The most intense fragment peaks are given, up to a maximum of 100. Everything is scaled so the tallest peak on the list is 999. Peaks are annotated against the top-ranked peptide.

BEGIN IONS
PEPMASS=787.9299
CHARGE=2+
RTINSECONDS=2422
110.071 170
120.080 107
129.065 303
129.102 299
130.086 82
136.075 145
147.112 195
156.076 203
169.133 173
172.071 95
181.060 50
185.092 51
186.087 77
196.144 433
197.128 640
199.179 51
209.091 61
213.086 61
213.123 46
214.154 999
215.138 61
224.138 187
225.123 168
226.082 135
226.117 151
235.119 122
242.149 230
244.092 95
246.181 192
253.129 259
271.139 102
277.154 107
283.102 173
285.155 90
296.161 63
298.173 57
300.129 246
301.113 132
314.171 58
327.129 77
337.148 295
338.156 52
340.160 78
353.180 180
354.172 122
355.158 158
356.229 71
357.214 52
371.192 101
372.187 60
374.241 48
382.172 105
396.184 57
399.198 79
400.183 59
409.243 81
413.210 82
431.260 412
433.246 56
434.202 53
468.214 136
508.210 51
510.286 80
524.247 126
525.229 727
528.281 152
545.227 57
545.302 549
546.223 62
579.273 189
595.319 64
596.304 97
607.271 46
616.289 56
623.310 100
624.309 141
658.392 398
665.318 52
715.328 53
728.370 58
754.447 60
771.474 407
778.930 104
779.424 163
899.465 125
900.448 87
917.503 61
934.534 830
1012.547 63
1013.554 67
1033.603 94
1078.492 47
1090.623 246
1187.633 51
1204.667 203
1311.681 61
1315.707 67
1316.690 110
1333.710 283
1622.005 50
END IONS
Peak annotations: 147.112 = y1+ | 246.181 = y2+ | 374.241 = y3+ | 431.260 = y4+ | 545.302 = y5+ | 658.392 = y6+ | 771.474 = y7+ | 934.534 = y8+ | 1033.603 = y9+ | 1090.623 = y10+ | 1204.667 = y11+ | 1333.710 = y12+ | 242.149 = b2+ | 371.192 = b3+ | 129.102 = y1-H2O+ | 130.086 = y1-NH3+ | 356.229 = y3-H2O+ | 357.214 = y3-NH3+ | 528.281 = y5-NH3+ | 754.447 = y7-NH3+ | 917.503 = y8-NH3+ | 1187.633 = y11-NH3+ | 1315.707 = y12-H2O+ | 1316.690 = y12-NH3+ | 224.138 = b2-H2O+ | 225.123 = b2-NH3+ | 353.180 = b3-H2O+ | 524.247 = b5-H2O+ | 525.229 = b5-NH3+ | 623.310 = b6-H2O+ | 899.465 = b8-H2O+ | 900.448 = b8-NH3+ | 1012.547 = b9-H2O+ | 214.154 = a2+ | 778.930 = precursor-H2O++ | 172.071 = NG internal | 186.087 = GQ internal | 226.082 = EN-H2O internal | 244.092 = EN internal | 271.139 = NGV internal | 277.154 = YL internal | 283.102 = ENG-H2O internal | 285.155 = ING internal | 300.129 = NGQ internal | 301.113 = ENG internal | 399.198 = NGQV internal | 400.183 = ENGV internal | 413.210 = INGQ internal | 433.246 = GVYL internal | 434.202 = NGVY internal | 136.075 = immonium Y | 779.424 = precursor-H2O++ isotope | 1013.554 = b9-H2O+ isotope
Leading candidate: QIENGVYLINGQVK - firm, 99%
Modified residues: none | Chemical formula: C70H115N19O22 | Explained intensity: 65% | Cleavages seen: 12 of 13 | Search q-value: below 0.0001 | Neutral mass: 1573.845 Da

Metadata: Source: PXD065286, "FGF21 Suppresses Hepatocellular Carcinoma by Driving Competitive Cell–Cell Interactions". Organism(s): Canis lupus familiaris. Sample details: strain: MDCK; material: cells; genotype: FLAG-tagged ASK1 stable expression with tetracycline-inducible Scrib shRNA; extract: biotin switch, anti-FLAG immunoprecipitation of ASK1, trypsin digest. Proteins were subjected to digestion with trypsin. The instrument used was Q Exactive.